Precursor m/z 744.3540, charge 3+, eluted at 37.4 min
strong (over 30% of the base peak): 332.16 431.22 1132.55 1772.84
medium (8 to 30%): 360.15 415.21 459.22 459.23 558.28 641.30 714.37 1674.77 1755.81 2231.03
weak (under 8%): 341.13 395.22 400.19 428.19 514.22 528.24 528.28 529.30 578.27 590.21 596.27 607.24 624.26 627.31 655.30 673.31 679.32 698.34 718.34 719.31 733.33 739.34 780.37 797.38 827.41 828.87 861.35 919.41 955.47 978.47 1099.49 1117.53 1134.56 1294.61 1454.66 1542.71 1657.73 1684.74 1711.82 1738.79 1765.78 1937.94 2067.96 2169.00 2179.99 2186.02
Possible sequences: {"YD(-h2o)VVVNANQNPGTYWIHMK": "40%"}
Assigned peaks: a(4) (431.22), y(15) (1772.84), a(3) (332.16), y(9) (1132.55), y(15)-NH3 (1755.81), b(4) (459.22), b(5) (558.28), y(5) (714.37), y(3) (415.21), b(3) (360.15), int. NANQ (428.19), y(13)++ (780.37), y(18) (2067.96), y(4) (528.28), y(14)-NH3++ (828.87), y(13)-NH3 (1542.71), y(7) (978.47), int. D(-h2o)VVV (395.22), b(10) (1099.49), b(6)-NH3 (655.30), y(11)-NH3++ (679.32), int. PGTYWI (718.34)

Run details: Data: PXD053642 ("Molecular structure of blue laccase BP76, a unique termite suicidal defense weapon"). The specimen is from Neocapritermes taracua. Sample conditions: material: purified blue laccase BP76 protein; extract: LysC and trypsin digest. Enzyme: trypsin. The spectra were recorded on timsTOF SCP.